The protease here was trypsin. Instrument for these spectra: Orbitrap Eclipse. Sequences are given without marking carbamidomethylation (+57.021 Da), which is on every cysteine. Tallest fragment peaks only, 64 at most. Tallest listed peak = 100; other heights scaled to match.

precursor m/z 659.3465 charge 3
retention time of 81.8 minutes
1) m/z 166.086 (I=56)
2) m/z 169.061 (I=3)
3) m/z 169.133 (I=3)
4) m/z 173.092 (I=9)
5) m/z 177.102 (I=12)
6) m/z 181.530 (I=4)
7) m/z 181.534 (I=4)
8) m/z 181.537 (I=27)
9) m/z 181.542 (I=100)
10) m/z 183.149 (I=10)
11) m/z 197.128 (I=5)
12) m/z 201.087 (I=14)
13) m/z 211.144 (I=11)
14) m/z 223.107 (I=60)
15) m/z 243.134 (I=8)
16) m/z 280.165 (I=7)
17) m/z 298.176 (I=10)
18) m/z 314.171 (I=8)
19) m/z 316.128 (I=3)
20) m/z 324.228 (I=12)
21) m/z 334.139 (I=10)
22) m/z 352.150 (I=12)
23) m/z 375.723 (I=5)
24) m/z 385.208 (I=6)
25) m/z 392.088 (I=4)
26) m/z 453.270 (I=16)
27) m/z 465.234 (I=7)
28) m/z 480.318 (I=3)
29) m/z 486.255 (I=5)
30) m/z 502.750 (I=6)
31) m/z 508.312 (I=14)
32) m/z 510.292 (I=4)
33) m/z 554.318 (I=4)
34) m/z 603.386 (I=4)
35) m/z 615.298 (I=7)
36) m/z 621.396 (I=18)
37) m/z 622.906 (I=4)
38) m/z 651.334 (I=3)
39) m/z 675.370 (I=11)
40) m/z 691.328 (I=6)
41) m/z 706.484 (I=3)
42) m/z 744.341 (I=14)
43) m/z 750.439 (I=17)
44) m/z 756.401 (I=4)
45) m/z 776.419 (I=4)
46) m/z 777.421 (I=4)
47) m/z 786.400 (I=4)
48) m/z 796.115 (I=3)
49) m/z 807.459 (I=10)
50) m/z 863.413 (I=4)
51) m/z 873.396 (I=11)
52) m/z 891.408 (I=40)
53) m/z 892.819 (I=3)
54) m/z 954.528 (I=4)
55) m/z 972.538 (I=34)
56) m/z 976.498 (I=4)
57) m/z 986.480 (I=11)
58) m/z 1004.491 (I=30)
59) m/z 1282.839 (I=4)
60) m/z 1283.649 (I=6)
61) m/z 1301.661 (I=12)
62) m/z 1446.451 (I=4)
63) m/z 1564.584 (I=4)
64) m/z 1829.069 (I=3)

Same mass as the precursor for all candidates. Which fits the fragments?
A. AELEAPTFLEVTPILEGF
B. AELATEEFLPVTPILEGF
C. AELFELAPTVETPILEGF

B - AELATEEFLPVTPILEGF. Looking at matched b and y ions, we get 9 for A, 16 for B and 9 for C.

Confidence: 99%
Labelled peaks:
ion	m/z
y1	166.086
int PV-CO	169.133
a2	173.092
int LP-CO	183.149
int PV	197.128
b2	201.087
int LP	211.144
y2	223.107
int EL	243.134
int PVT-H2O	280.165
int PVT	298.176
b3	314.171
int PIL	324.228
y3-H2O	334.139
y3	352.150
b4	385.208
int PILE	453.270
y4	465.234
b5	486.255
int PVTPI	508.312
int PILEG	510.292
b6	615.298
int PVTPIL	621.396
y6	675.370
b7	744.341
y7	776.419
a8	863.413
b8-H2O	873.396
b8	891.408
y9-H2O	954.528
y9	972.538
a9	976.498
b9-H2O	986.480
b9	1004.491
b12-H2O	1283.649
b12	1301.661